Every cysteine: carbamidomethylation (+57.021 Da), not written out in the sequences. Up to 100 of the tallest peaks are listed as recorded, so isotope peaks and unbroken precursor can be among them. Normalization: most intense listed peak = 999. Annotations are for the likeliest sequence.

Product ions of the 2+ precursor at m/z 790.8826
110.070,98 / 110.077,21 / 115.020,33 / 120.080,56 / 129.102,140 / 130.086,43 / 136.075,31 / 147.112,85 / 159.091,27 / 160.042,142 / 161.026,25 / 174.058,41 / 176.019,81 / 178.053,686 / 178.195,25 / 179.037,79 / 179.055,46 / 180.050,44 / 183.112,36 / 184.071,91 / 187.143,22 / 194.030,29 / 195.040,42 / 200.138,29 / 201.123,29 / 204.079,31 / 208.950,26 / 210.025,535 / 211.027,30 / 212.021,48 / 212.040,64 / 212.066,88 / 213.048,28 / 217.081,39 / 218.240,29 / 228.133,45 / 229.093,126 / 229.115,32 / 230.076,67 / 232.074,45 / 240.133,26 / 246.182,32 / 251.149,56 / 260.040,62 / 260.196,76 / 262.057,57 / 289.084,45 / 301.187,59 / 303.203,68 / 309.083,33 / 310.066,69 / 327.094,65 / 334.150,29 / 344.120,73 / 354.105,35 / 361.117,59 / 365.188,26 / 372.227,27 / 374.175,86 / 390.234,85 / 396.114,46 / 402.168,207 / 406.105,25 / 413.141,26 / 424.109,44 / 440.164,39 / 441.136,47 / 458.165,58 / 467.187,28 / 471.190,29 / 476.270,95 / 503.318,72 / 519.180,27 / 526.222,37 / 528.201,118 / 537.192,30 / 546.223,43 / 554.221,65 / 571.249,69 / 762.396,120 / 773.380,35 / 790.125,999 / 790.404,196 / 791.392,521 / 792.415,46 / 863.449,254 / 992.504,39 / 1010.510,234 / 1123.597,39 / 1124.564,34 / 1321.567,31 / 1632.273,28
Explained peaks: 147.11 (y1), 260.20 (y2), 476.27 (y4), 762.40 (y7), 863.45 (y8), 1010.51 (y9), 1123.60 (y10), 229.09 (b2), 344.12 (b3), 458.17 (b4), 571.25 (b5), 1321.57 (b12), 129.10 (y1-H2O), 130.09 (y1-NH3), 992.50 (y9-H2O), 212.07 (b2-NH3), 327.09 (b3-NH3), 441.14 (b4-NH3), 554.22 (b5-NH3), 120.08 (imm. F)
Ranked matches:
#1 NNDNLFTGTQSELK: 99%
Elemental formula: C66H105N19O26 | Mass error: +1.8 ppm | Explained intensity: 23% | Species: Mus musculus | Residues the ladder does not order: G8-Q10, S11-E12

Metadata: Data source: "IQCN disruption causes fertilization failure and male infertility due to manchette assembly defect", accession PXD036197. The sample was prepared from Mus musculus. Recorded for this sample: strain: C57BL/6J; material: testis; time: 8 weeks of age; extract: calmodulin immunoprecipitation eluate. Proteolysis was carried out with trypsin. Spectrometer: Q Exactive HF. Fragments with a clear isotope pattern were recalculated as singly charged ions.